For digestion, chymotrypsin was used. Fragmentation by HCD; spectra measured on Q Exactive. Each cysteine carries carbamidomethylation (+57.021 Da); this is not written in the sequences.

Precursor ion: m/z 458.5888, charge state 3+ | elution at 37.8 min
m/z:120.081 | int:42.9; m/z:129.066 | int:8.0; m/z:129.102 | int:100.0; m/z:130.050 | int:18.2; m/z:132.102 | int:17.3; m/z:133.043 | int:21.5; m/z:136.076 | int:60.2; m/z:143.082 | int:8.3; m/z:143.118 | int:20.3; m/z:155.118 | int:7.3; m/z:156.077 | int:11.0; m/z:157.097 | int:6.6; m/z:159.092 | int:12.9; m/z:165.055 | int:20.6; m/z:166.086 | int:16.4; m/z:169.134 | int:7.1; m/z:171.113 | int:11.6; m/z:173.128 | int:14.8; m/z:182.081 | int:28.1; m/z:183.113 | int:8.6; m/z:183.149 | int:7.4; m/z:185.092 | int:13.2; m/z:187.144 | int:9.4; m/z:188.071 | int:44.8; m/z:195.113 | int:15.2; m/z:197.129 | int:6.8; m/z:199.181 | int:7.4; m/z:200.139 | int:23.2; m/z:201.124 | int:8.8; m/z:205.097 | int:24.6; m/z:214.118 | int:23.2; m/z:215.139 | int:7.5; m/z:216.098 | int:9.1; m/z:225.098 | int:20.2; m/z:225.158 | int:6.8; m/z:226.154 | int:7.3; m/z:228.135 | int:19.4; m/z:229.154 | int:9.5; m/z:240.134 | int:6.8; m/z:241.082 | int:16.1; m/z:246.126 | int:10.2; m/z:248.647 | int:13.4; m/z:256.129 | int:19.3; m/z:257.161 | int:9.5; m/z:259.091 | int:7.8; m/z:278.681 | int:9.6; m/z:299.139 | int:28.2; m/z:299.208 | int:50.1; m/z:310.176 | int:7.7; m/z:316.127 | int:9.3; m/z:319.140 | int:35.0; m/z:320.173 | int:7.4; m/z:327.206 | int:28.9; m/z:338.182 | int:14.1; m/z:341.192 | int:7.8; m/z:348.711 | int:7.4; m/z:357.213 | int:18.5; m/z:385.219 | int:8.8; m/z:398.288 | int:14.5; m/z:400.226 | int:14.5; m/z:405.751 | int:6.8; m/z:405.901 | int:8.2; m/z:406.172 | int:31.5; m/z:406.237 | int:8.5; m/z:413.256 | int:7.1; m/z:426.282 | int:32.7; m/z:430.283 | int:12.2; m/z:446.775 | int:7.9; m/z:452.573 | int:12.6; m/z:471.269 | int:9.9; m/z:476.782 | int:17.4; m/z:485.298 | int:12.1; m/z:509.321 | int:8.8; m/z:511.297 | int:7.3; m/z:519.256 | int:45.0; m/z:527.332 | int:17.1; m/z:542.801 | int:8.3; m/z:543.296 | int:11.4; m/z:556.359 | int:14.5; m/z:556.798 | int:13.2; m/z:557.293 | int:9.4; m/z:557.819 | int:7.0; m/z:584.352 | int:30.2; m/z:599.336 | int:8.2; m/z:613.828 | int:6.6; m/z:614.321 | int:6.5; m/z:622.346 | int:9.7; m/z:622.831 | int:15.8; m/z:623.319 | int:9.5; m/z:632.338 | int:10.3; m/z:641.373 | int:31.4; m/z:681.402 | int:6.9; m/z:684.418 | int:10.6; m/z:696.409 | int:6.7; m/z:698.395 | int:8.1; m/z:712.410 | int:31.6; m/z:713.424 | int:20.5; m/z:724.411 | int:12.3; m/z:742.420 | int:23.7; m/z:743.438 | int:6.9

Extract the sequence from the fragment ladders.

At charge 3+, a precursor m/z of 458.5888 gives a neutral mass of 1372.745 Da.

y ladder, starting at 19.018 for water plus a proton, read from the C-terminus:
y1 182.081: +163.063 = Y
y2 319.140: +137.059 = H
y3 406.172: +87.032 = S
y4 519.256: +113.084 = L/I
y5 632.338: +113.082 = L/I
Intact peptide (MH+) less the final y ion: 741.41 = a stretch that the mass alone does not identify

The b ladder begins at 1.007 (a proton) and is read from the N-terminus:
b? 426.282: +425.275 = a stretch that the mass alone does not identify
b? 527.332: +101.050 = T
b? 641.373: +114.041 = N
b? 742.420: +101.047 = T

Partial sequence: [gap 425.275]TNTLLSHY. Leu and Ile weigh the same, so both are written L.

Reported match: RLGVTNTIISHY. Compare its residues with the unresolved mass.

RLGV accounts for the 425.275 gap (calc. 425.275).
Its calculated mass is 1372.746 Da, and the precursor gives 1372.745.

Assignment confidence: 0.99
Identified fragments: immonium Y 136.076; y1 182.081; y2 319.140; int(ISH-H2O) 320.173; int(ISH) 338.182; a4 398.288; y3 406.172; b4 426.282; b5-H2O 509.321; y4 519.256; b5 527.332; y5 632.338; b6 641.373; b7-H2O 724.411; b7 742.420